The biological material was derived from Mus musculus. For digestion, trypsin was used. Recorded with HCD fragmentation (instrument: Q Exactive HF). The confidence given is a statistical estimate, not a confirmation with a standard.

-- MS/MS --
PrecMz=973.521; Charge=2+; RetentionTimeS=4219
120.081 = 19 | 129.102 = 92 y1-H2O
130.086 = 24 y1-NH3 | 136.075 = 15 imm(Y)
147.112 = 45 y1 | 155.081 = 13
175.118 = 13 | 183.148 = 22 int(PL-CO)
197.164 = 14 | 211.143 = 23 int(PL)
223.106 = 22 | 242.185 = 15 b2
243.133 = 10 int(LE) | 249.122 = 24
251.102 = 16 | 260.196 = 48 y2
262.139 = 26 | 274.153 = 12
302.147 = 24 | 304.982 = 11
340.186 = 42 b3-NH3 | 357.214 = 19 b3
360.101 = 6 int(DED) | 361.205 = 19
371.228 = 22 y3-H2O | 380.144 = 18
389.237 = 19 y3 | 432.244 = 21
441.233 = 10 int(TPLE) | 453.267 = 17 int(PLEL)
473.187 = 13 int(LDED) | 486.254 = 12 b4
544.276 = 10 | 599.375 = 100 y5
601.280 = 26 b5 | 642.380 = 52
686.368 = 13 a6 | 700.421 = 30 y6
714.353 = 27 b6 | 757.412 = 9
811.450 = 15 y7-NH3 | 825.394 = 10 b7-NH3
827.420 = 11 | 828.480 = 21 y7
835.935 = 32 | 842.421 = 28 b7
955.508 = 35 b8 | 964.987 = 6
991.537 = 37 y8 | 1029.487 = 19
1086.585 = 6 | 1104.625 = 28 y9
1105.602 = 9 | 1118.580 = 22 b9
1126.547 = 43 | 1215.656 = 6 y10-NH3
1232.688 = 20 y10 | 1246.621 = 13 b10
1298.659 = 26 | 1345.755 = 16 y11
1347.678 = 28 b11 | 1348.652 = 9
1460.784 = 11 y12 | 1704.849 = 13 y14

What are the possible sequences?
1) KLDEDLQLYQTPLELK: 99%